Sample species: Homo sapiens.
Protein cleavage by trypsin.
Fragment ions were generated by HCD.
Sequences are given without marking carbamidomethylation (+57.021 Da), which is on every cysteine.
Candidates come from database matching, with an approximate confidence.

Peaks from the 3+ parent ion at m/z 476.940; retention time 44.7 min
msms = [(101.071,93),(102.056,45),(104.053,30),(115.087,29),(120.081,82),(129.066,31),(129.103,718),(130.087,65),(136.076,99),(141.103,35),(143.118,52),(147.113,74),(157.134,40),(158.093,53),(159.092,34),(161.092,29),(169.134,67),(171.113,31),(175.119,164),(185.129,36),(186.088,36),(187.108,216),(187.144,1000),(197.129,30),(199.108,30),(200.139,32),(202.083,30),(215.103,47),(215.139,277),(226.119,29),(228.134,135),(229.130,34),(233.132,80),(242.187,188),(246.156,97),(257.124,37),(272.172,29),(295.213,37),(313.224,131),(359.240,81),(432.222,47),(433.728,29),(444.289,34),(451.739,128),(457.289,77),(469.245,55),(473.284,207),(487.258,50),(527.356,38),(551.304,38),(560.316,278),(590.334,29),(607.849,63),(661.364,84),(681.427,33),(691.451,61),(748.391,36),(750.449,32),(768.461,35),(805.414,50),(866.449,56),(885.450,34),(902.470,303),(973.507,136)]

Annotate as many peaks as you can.
a2 187.144; y9 902.470; y5 560.316; b2 215.139; y4 473.284; internal LK 242.187; y1 175.119; y10 973.507; internal NL 228.134; internal LKA 313.224; y9^2 451.739; y2 246.156; y6 661.364; y3 359.240; y12^2 607.849; y1-NH3 158.093; y8 805.414; y10^2 487.258; internal LA-CO 157.134; b5 527.356; y11^2 551.304; y7 748.391; internal LA 185.129; b8 768.461; y9-NH3 885.450; y2-NH3 229.130; b7 681.427; internal KA 200.139; b8-H2O 750.449; internal SN 202.083; b2-H2O 197.129; internal APG 226.119

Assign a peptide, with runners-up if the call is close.
TLLKAPGSTSNLAR - probable

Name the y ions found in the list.
y1, y2, y3, y4, y5, y6, y7, y8, y9, y10, y11 and y12.

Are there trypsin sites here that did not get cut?
Uncut after K4; total 1.

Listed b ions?
b2, b5, b7 and b8.

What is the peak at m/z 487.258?
The m/z 487.258 peak is y10^2, meaning the last 10 residues (APGSTSNLAR), charge 2+.